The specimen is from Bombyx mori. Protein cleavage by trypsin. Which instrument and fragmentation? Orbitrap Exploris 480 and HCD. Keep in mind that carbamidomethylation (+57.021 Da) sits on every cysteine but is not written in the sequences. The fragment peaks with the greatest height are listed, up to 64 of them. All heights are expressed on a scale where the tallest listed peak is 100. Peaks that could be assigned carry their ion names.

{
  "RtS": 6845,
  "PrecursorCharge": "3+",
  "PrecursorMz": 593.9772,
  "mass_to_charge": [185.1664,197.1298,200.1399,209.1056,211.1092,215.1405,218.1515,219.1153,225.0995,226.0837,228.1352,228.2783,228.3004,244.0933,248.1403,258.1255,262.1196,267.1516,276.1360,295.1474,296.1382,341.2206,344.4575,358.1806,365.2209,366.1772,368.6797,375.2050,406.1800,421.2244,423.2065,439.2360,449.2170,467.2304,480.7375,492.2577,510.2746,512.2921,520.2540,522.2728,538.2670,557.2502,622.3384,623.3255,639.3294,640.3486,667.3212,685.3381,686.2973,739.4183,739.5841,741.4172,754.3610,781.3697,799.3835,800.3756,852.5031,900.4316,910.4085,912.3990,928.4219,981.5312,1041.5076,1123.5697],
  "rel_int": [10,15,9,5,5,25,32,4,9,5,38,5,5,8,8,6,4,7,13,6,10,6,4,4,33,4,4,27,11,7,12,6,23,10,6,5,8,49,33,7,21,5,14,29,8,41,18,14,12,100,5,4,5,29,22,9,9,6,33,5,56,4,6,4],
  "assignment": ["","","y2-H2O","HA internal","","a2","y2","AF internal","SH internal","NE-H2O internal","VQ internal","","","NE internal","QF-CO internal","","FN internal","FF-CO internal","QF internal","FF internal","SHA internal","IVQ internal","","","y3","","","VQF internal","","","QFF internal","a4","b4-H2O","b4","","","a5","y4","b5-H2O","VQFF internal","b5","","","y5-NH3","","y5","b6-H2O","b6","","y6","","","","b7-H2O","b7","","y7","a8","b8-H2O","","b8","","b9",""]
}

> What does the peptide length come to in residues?
15 residues long.

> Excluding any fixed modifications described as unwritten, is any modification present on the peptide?
No, there is none to report.

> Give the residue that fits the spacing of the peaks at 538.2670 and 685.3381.
gap=147.0711; residue=phenylalanine (F); residue mass=147.0684

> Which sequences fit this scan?
ELSHAFNEIVQFFAK
Probability: 0.99

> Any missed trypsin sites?
The peptide contains none.

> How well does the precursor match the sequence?
Against the calculated m/z of 593.9737, the error is +5.9 ppm.

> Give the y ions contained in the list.
y2, y3, y4, y5, y6 and y7.